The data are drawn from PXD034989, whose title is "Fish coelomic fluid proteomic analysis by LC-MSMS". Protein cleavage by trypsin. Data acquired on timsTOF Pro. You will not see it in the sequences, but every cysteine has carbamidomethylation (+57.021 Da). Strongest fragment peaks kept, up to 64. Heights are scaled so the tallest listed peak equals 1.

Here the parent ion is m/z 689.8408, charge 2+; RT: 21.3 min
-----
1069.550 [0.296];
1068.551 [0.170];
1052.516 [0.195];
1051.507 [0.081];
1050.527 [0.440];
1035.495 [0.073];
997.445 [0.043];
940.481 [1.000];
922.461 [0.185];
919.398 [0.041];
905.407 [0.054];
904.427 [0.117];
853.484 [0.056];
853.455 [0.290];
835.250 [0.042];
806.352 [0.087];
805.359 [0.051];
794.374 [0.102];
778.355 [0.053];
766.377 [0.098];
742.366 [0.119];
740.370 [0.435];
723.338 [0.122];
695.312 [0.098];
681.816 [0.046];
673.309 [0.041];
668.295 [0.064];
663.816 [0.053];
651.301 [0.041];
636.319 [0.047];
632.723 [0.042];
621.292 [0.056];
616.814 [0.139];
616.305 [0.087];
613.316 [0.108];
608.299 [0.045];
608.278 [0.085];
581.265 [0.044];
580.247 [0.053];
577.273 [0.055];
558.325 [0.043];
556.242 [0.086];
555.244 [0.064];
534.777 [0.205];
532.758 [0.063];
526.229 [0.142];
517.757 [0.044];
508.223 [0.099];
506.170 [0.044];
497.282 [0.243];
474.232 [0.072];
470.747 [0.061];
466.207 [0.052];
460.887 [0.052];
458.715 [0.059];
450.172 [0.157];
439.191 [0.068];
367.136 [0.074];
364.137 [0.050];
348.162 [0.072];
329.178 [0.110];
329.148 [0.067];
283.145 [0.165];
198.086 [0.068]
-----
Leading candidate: FYQSLQDNHVK
Probability: 99%
Formula: C62H91N17O19
Monoisotopic mass: 1377.6677 Da
Mass error: -0.5 ppm
Intensity explained: 55%
Bond coverage: 6 of 10
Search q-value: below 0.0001
Observed mass: 1377.667 Da
Residues whose order the peaks leave open: Q6-D7, N8-K11
Assigned peaks: y4 (497.28) | y6 (740.37) | y7 (853.46) | y8 (940.48) | y8 2+ (470.75) | y9 (1068.55) | y9 2+ (534.78) | y10 2+ (616.31) | b3 (439.19) | b4 (526.23) | y6-NH3 (723.34) | y8-H2O (922.46) | y9-H2O (1050.53) | y9-NH3 (1051.51) | b4-H2O (508.22) | b5-H2O (621.29) | b10-NH3 2+ (608.28) | a2 (283.15) | internal-DNH (367.14) | internal-DNHV (466.21)